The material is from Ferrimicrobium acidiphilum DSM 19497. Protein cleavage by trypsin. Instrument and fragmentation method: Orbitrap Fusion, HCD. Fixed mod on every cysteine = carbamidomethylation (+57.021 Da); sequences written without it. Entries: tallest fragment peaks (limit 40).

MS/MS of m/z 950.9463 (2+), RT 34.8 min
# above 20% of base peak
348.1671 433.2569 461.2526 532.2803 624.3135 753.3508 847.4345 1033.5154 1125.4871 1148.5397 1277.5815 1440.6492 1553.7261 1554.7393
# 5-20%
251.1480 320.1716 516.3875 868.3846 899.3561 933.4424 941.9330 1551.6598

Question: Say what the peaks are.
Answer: 532.2803 -> y4+; 847.4345 -> y7+ +AMI; 1033.5154 -> y9+ +GE; 1148.5397 -> y10+ +D; 1277.5815 -> y11+ +E; 1440.6492 -> y12+ +Y; 1553.7261 -> y13+ +L; 348.1671 -> b3+ +(-17.03)-QVH; 461.2526 -> b4+ +L; 624.3135 -> b5+ +Y; 753.3508 -> b6+ +E; 868.3846 -> b7+ +D; 1125.4871 -> b10+ +GEA; 320.1716 -> a3+; 433.2569 -> a4+; 941.9330 -> precursor-H2O++; 1554.7393 -> y13+ M+1

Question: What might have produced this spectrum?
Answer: (-17.03)-QVHLYEDGEAMIQQTR
Estimated probability: 99%

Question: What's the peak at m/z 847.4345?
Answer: Peak m/z 847.4345 -> y7+: the last 7 residues (AMIQQTR), charge 1+.

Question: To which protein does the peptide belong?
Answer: Aspartyl/glutamyl-tRNA(Asn/Gln) amidotransferase subunit B (gatB, A0A0D8FYL8), residues 245 to 260.

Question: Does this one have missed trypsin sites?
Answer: No site was missed.

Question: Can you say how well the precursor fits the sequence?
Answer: The calculated m/z comes out at 950.9465, for an error of -0.2 ppm.